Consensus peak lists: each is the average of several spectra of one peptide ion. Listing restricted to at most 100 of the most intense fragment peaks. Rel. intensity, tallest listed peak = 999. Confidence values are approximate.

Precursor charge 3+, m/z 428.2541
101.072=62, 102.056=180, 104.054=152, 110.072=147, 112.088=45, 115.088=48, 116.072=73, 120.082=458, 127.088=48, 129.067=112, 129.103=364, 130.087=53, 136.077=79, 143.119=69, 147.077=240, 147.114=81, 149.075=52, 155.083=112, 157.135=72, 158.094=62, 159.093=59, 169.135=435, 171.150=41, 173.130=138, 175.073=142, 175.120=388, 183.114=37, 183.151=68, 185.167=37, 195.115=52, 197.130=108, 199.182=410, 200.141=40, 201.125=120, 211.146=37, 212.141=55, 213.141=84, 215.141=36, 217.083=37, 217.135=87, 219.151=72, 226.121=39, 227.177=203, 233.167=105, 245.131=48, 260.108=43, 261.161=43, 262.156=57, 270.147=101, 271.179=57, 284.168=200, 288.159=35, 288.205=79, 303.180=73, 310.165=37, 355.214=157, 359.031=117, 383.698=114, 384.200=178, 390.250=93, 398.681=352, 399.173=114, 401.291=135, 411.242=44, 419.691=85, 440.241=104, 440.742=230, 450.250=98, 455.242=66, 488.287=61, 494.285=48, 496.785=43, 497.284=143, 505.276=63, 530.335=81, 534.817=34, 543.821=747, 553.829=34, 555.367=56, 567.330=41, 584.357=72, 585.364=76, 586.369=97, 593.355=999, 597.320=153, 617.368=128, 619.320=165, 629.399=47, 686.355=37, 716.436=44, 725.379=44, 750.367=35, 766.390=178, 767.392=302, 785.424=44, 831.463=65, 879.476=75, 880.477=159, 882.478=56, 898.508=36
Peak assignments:
* 102.056 = imm E
* 112.088 = imm R-NH3
* 158.094 = y1-NH3+
* 169.135 = a2+
* 175.120 = y1+
* 197.130 = b2+
* 271.179 = y2-NH3+
* 284.168 = b5++
* 288.205 = y2+
* 401.291 = y3+
* 494.285 = y8++
* 530.335 = y4+
* 534.817 = y9-H2O++
* 543.821 = y9++
* 567.330 = b5+
* 593.355 = y10++
* 617.368 = y5+
* 716.436 = y6+
* 831.463 = y7+
* 882.478 = b8+
Assignment: PVVRDVSEIIR (secure)
PTMs: none; Chemical formula: C56H99N17O17; Share of listed intensity explained: 32%

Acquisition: The biological source of the sample is Escherichia coli. For these spectra the fragmentation method was HCD.